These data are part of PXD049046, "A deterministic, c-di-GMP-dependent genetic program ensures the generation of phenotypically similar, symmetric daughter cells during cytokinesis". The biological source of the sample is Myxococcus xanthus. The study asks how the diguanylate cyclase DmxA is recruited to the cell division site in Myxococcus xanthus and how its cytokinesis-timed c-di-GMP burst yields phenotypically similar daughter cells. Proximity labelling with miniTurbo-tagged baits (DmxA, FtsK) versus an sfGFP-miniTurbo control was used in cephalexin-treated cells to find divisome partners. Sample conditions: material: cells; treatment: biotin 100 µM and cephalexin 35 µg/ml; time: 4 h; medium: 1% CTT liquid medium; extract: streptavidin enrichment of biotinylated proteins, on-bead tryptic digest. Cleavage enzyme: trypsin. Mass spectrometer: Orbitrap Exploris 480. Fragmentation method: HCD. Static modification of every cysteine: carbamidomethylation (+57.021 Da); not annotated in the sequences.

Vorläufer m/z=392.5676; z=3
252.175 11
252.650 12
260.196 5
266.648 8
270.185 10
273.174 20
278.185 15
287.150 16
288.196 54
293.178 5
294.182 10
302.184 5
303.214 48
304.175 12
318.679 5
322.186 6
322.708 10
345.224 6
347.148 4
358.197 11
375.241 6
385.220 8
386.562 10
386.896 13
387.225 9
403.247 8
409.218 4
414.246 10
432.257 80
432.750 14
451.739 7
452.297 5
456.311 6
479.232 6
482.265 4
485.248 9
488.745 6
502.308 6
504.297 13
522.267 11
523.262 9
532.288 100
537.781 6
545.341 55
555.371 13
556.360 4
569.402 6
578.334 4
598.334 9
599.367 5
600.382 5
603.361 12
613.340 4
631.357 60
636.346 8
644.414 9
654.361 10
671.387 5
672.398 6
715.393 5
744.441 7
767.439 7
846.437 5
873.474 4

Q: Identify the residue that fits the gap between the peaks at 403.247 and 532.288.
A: gap=129.041; residue=glutamate (E); residue mass=129.043

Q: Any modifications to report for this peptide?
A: None to report.

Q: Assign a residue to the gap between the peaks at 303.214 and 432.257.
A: Difference 129.043, in line with glutamate (E) (residue mass 129.043).

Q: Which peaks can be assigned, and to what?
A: 303.214 (y(2)); 432.257 (y(3)); 545.341 (y(4)); 273.174 (y(4)^2); 644.414 (y(5)); 322.708 (y(5)^2); 387.225 (y(6)^2); 304.175 (b(2)); 403.247 (b(3)); 532.288 (b(4)); 266.648 (b(4)^2); 631.357 (b(5)); 744.441 (b(6)); 414.246 (y(3)-18); 287.150 (b(2)-17); 613.340 (b(5)-18); 504.297 (a(4)); 603.361 (a(5)); 386.562 (precursor-18^3); 386.896 (precursor-17^3); 385.220 (int. RVE)

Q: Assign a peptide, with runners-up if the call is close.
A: FRVEVLEKR
Probability correct: 0.99

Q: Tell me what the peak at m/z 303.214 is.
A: m/z 303.214 = y(2); the last 2 residues (KR), charge 1+.

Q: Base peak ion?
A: The peak at m/z 532.288 belongs to b(4), i.e. the first 4 residues (FRVE), charge 1+.

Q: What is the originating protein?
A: ATPase AAA-type core domain-containing protein (BHS09_31140, A0AAE6G4Z9), residues 313 to 321 (not unique: other genes encoding it, 1).